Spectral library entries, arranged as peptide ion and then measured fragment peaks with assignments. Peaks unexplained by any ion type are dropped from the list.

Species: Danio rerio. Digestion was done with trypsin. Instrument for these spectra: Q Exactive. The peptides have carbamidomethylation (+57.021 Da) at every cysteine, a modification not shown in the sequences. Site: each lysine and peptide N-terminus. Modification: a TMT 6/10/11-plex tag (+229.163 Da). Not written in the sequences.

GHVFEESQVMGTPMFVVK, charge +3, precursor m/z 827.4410
mz: 120.08 | height: 30 | ion: imm(F)
mz: 216.10 | height: 23 | ion: int SQ
mz: 229.10 | height: 30 | ion: int PM
mz: 230.17 | height: 78 | ion: whole tag
mz: 335.70 | height: 25 | ion: b4^2+
mz: 376.28 | height: 76 | ion: y1
mz: 424.25 | height: 71 | ion: b2
mz: 464.74 | height: 63 | ion: b6^2+
mz: 475.24 | height: 21 | ion: int PMFV
mz: 475.35 | height: 94 | ion: y2
mz: 523.32 | height: 100 | ion: b3
mz: 574.41 | height: 55 | ion: y3
mz: 670.39 | height: 62 | ion: b4
mz: 721.48 | height: 65 | ion: y4
mz: 799.43 | height: 32 | ion: b5
mz: 928.48 | height: 20 | ion: b6
mz: 949.57 | height: 75 | ion: y6
Conf.: secure, 99%

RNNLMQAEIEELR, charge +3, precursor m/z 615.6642
mz: 101.07 | height: 40 | ion: imm(Q)
mz: 102.06 | height: 30 | ion: imm(E)
mz: 104.05 | height: 10 | ion: imm(M)
mz: 158.09 | height: 14 | ion: y1-17
mz: 175.12 | height: 100 | ion: y1
mz: 230.17 | height: 94 | ion: whole tag
mz: 271.18 | height: 12 | ion: y2-17
mz: 288.20 | height: 96 | ion: y2
mz: 307.68 | height: 34 | ion: b3^2+
mz: 483.29 | height: 14 | ion: b2-17
mz: 493.78 | height: 35 | ion: b6^2+
mz: 593.81 | height: 65 | ion: b8^2+
mz: 597.33 | height: 66 | ion: b3-17
mz: 659.37 | height: 40 | ion: y5
mz: 710.42 | height: 16 | ion: b4-17
mz: 788.42 | height: 13 | ion: y6
mz: 987.52 | height: 34 | ion: y8
Conf.: secure, 99%

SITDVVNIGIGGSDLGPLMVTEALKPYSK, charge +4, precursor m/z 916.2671
mz: 183.15 | height: 6 | ion: int PL-28
mz: 200.14 | height: 4 | ion: int NI-28
mz: 211.14 | height: 11 | ion: int PL
mz: 214.12 | height: 7 | ion: int VN
mz: 228.13 | height: 13 | ion: int NI
mz: 230.17 | height: 41 | ion: whole tag
mz: 268.17 | height: 5 | ion: int LGP
mz: 285.16 | height: 6 | ion: int NIG
mz: 317.11 | height: 5 | ion: int GGSD
mz: 317.20 | height: 4 | ion: b1
mz: 376.28 | height: 15 | ion: y1
mz: 430.29 | height: 6 | ion: b2
mz: 463.31 | height: 12 | ion: y2
mz: 646.36 | height: 96 | ion: b4
mz: 671.43 | height: 4 | ion: int EALK
mz: 723.42 | height: 95 | ion: y4
mz: 745.43 | height: 100 | ion: b5
mz: 747.95 | height: 7 | ion: y9^2+
mz: 844.50 | height: 50 | ion: b6
mz: 930.55 | height: 5 | ion: a7
mz: 958.54 | height: 82 | ion: b7
mz: 968.08 | height: 15 | ion: y13^2+
mz: 996.58 | height: 14 | ion: y14^2+
mz: 1071.62 | height: 16 | ion: b8
mz: 1080.68 | height: 13 | ion: y5
mz: 1128.64 | height: 25 | ion: b9
mz: 1264.81 | height: 5 | ion: y7
mz: 1393.84 | height: 6 | ion: y8
mz: 1494.89 | height: 15 | ion: y9
mz: 1838.08 | height: 5 | ion: y12
Conf.: secure, 99%